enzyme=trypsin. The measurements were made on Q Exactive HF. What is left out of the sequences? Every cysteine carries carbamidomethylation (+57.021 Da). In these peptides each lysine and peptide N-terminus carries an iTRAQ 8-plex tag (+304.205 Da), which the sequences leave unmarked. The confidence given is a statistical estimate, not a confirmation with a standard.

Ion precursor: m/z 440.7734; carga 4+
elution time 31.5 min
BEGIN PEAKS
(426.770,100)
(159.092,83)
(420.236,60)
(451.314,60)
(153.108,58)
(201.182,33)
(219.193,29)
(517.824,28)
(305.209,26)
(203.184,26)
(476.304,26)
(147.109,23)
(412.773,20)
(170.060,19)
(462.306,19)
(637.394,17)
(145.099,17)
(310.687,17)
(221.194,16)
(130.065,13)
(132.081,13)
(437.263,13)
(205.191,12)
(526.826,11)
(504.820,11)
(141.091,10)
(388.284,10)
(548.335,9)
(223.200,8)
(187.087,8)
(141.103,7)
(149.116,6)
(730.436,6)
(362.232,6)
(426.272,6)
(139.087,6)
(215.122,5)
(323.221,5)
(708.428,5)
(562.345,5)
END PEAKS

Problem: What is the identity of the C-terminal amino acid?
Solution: It is lysine (K).

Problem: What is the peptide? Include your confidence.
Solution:
1. DKVTAWK, 99%

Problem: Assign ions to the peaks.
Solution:
451.314 → y1+
637.394 → y2+
708.428 → y3+
420.236 → b1+
426.770 → b2++
476.304 → b3++
526.826 → b4++
562.345 → b5++
310.687 → y2-NH3++
517.824 → b4-H2O++
159.092 → imm. W
305.209 → tag ion

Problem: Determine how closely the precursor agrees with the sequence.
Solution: -6.5 ppm, based on a calculated m/z of 440.7763.